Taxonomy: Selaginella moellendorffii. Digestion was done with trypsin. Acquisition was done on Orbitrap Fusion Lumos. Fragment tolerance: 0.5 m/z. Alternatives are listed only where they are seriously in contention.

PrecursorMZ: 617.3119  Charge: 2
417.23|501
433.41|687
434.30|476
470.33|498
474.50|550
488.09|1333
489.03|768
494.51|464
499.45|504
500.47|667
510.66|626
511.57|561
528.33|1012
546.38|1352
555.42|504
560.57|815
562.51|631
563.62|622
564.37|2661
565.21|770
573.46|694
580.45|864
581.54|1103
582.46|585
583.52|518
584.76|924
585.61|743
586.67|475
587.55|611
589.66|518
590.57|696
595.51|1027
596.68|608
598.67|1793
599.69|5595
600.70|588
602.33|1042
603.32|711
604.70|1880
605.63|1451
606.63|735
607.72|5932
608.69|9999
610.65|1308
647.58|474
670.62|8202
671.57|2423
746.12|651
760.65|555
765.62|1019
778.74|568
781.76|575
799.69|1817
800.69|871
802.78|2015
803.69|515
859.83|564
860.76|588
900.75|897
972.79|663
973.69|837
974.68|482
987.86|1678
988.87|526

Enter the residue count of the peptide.
It has 11 residues.

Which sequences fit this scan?
MDSTEPVSVLR (confidence 99%)

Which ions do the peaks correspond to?
474.50 -> y4, 546.38 -> b5-18, 564.37 -> b5, 565.21 -> b5+i, 608.69 -> precursor-18(2+), 670.62 -> y6, 671.57 -> y6+i, 760.65 -> b7, 799.69 -> y7, 800.69 -> y7+i, 900.75 -> y8, 987.86 -> y9, 988.87 -> y9+i

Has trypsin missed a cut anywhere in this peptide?
It has none.

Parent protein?
Phospholipase A-2-activating protein (SELMODRAFT_175818, D8S0B2), residues 95 to 105 (shared; other genes: 1).